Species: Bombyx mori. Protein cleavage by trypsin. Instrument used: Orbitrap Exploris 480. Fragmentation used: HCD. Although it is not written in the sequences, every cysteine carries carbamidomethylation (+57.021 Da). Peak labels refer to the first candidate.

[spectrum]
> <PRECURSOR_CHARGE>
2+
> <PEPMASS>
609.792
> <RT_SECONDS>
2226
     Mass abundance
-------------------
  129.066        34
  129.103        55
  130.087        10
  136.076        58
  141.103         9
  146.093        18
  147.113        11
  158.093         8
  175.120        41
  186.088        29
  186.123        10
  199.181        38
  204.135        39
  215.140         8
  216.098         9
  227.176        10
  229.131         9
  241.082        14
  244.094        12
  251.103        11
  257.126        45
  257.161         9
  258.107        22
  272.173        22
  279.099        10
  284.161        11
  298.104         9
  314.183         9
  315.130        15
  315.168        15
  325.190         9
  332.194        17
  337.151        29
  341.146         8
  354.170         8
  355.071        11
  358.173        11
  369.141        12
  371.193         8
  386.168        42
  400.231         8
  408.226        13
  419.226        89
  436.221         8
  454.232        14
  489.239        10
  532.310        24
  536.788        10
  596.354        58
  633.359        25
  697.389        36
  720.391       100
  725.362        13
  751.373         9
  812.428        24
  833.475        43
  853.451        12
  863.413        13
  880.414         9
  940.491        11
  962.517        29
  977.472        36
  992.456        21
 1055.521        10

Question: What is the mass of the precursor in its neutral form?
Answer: (m/z − 1.00728) × 2 = 1217.569 Da.

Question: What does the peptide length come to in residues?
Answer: Its length is 10 residues.

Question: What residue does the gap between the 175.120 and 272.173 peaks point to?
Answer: A gap of 97.053 fits proline (P), residue mass 97.053.

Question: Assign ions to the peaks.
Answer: 136.076 -> imm(Y) | 158.093 -> y(1)-NH3 | 175.120 -> y(1) | 251.103 -> a(2) | 272.173 -> y(2) | 279.099 -> b(2) | 325.190 -> internal-PVQ | 400.231 -> y(3) | 596.354 -> y(5) | 812.428 -> y(7) | 940.491 -> y(8) | 1055.521 -> y(9)

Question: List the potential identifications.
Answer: YDQDTPVQPR
Est. probability: 0.99

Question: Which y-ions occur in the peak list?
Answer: y1, y2, y3, y5, y7, y8 and y9.